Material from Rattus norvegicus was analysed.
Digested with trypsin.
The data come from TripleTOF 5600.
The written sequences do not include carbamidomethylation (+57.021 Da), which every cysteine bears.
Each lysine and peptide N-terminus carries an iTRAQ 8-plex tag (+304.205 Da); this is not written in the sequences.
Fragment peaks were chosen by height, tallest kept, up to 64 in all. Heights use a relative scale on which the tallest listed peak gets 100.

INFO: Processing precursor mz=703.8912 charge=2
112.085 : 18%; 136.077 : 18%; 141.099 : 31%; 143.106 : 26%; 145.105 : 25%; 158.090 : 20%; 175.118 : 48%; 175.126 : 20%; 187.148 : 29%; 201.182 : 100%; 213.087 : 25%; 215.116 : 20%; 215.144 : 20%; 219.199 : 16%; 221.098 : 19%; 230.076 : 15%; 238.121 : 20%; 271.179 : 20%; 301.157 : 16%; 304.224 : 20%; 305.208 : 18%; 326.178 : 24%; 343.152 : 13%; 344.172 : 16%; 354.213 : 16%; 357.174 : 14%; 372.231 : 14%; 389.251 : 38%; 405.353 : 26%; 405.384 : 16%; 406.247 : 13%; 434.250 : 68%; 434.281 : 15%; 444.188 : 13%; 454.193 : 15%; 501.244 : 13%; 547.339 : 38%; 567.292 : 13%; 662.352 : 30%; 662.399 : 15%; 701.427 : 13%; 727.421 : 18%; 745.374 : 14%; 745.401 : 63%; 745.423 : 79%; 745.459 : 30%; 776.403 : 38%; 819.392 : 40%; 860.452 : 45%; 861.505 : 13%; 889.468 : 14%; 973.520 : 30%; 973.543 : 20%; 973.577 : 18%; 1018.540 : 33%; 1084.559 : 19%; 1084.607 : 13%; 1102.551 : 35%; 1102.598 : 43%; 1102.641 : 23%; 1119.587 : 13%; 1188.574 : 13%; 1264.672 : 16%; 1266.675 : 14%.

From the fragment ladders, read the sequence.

Precursor m/z 703.8912, charge 2+, neutral mass 1405.768 Da.

y ladder from the C-terminus, baseline water + proton = 19.018:
y1 175.118: +156.100 = R
y3 389.251: +214.133 = tentatively L/I + T, order unknown
y(n) 745.423: +356.172 = residues not identified by this step
y(n) 860.452: +115.029 = D
y(n) 973.520: +113.068 = L/I
MH+ exceeds the last y ion by 433.26, corresponding to E with the terminal +304.21

The b series is read from the N-terminus and starts from a proton (1.007):
b1 434.250: +433.243 = E with the terminal +304.21
b2 547.339: +113.089 = L/I
b(n) 776.403: +229.064 = tentatively D + N, order unknown
b(n) 1018.540: +242.137 = tentatively E + L/I, order unknown
b(n) 1119.587: +101.047 = T
Gap between the last b ion and the whole peptide (MH+, less water): 269.18 = tentatively L/I + R, order unknown

Between the cleavages of b 776.403 and y 745.423, by the precursor mass: 114.04 = tentatively N, or G + G
Between the cleavages of b 1119.587 and y 175.118, by the precursor mass: 113.08 = L/I

Putting the steps together: ELD(114.04 Da)(242.137 Da)TLR. This is not a full sequence. Read L as L or I.

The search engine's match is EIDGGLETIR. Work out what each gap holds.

114.04 = GG (calculated 114.043)
242.137 = LE (calculated 242.127)
Its calculated mass is 1405.772 Da, and the precursor gives 1405.768.

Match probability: 99%
Matched peaks: 745.423 = y7; 434.250 = b1; 175.118 = y1; 860.452 = y8; 776.403 = b5; 389.251 = y3; 547.339 = b2; 1018.540 = b7; 973.520 = y9; 271.179 = y2-17; 158.090 = y1-17; 727.421 = y7-18; 112.085 = imm. R-17; 230.076 = internal DGG; 357.174 = internal GGLE; 372.231 = y3-17; 1119.587 = b8